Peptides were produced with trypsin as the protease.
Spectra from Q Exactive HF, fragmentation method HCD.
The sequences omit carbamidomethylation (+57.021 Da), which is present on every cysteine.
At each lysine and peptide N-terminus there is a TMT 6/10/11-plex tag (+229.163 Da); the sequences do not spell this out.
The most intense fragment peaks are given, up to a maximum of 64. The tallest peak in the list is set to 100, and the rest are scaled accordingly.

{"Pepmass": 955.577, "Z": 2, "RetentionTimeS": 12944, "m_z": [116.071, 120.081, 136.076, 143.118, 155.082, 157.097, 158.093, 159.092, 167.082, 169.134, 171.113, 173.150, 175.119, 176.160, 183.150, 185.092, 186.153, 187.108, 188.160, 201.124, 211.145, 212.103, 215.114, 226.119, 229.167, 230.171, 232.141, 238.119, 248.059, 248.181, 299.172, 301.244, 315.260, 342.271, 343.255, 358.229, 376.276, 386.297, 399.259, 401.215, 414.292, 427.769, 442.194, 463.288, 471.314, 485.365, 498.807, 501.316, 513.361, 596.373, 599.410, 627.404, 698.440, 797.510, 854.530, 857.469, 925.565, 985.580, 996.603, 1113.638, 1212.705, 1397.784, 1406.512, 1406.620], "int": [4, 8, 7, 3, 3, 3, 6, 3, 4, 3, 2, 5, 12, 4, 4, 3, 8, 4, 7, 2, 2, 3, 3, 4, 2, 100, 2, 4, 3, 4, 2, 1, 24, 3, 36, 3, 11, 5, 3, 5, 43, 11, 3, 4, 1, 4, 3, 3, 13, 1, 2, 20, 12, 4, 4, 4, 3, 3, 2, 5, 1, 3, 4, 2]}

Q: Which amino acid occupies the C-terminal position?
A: R (arginine).

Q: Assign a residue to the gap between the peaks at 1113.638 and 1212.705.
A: That is a gap of 99.067, so it matches valine (V) (residue mass 99.068).

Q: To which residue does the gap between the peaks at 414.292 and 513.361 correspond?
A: The gap amounts to 99.069; the matching residue is valine (V) at residue mass 99.068.

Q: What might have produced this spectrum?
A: IAVNAVGAAATGALGLVGR (confident, 99%)

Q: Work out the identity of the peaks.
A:
* 175.12 = y1
* 232.14 = y2
* 501.32 = y5
* 985.58 = y11
* 1113.64 = y13
* 1212.71 = y14
* 1397.78 = y16
* 343.26 = b1
* 414.29 = b2
* 513.36 = b3
* 627.40 = b4
* 698.44 = b5
* 797.51 = b6
* 854.53 = b7
* 925.57 = b8
* 996.60 = b9
* 158.09 = y1-NH3
* 215.11 = y2-NH3
* 315.26 = a1
* 386.30 = a2
* 485.37 = a3
* 599.41 = a4
* 143.12 = int AV-CO
* 157.10 = int VG
* 171.11 = int AV
* 299.17 = int AVGA
* 230.17 = tag ion

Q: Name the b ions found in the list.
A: b1, b2, b3, b4, b5, b6, b7, b8 and b9.